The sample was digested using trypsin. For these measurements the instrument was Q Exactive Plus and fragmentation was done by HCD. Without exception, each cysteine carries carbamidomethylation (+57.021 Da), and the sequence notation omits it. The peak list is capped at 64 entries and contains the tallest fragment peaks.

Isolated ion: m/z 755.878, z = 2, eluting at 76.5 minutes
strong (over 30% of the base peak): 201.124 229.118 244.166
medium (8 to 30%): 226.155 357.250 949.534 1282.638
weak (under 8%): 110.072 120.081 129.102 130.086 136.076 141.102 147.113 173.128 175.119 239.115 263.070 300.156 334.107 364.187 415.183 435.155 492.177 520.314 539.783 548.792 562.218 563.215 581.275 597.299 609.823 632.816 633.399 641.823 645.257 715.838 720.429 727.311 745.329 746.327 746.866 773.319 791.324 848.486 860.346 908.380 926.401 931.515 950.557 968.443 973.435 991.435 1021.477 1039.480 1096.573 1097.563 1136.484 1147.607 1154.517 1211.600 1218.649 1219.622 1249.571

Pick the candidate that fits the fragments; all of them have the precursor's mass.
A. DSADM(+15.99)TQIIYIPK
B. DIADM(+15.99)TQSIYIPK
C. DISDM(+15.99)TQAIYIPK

(B)
Matched fragment ions of the b and y series: 7 for A, 19 for B and 10 for C.

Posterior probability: 0.99
Assigned peaks:
129.10: y1-H2O
130.09: y1-NH3
136.08: Y immonium
147.11: y1
201.12: a2
226.16: y2-H2O
229.12: b2
244.17: y2
263.07: int. DM(+15.99)
300.16: b3
334.11: int. ADM(+15.99)
357.25: y3
364.19: int. SIY
415.18: b4
435.16: int. ADM(+15.99)T
492.18: int. DM(+15.99)TQ
520.31: y4
539.78: y9-H2O 2+
548.79: y9 2+
562.22: b5
597.30: y10-H2O 2+
609.82: y11-CH4SO 2+
632.82: y11-H2O 2+
633.40: y5
641.82: y11 2+
645.26: b6-H2O
720.43: y6
746.87: precursor-H2O 2+
773.32: b7-H2O
791.32: b7
848.49: y7
860.35: b8-H2O
949.53: y8
973.44: b9-H2O
991.44: b9
1096.57: y9
1136.48: b10-H2O
1147.61: y10-CH4SO
1211.60: y10
1249.57: b11-H2O
1282.64: y11